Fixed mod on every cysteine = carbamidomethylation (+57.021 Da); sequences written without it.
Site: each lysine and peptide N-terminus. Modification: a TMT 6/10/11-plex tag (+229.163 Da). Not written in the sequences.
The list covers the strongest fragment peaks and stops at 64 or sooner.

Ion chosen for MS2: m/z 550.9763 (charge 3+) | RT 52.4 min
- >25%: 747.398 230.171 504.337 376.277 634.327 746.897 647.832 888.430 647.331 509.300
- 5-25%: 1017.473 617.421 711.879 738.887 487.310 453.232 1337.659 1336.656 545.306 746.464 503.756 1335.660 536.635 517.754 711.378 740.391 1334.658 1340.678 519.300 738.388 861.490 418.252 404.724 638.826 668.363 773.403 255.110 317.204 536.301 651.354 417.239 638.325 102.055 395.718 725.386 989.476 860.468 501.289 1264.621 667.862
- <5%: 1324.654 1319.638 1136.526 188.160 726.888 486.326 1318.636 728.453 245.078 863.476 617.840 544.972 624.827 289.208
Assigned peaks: {"imm(E)": 102.055, "intact tag": 230.171, "internal-DE": 245.078, "a(1)": 289.208, "b(1)": 317.204, "y(1)": 376.277, "b(5)^2": 395.718, "b(2)": 418.252, "b(6)^2": 453.232, "y(2)-H2O": 486.326, "y(2)-NH3": 487.310, "b(3)-H2O": 501.289, "y(2)": 504.337, "y(6)^2": 509.300, "b(7)^2": 517.754, "b(3)": 519.300, "precursor-H2O^3": 544.972, "precursor-NH3^3": 545.306, "y(3)": 617.421, "b(4)": 634.327, "b(9)^2": 638.325, "b(9)^2+i": 638.826, "y(9)^2": 667.862, "y(9)^2+i": 668.363, "y(4)-H2O": 728.453, "y(4)": 746.464, "b(5)-NH3": 773.403, "y(5)": 861.490, "b(6)-NH3": 888.430, "b(7)-NH3": 1017.473}
Assignment: STTDRDEIQK
P(correct): 99%
Other candidates: n/a
Modified residues: only the fixed ones
Calculated mass: 1649.8990 Da
Mass error: +4.9 ppm
Explained intensity: 51%
Backbone bonds with an ion: 9 of 9
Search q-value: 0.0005
Order taken from the database: none

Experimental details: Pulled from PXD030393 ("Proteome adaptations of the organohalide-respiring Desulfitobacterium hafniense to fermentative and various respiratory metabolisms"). Species sampled: Desulfitobacterium hafniense DCB-2. Sample conditions: strain: DCB-2; material: cells; extract: OFF-Gel peptide fraction; fraction: 01. Enzyme: trypsin. Measured on Orbitrap Fusion Lumos (HCD).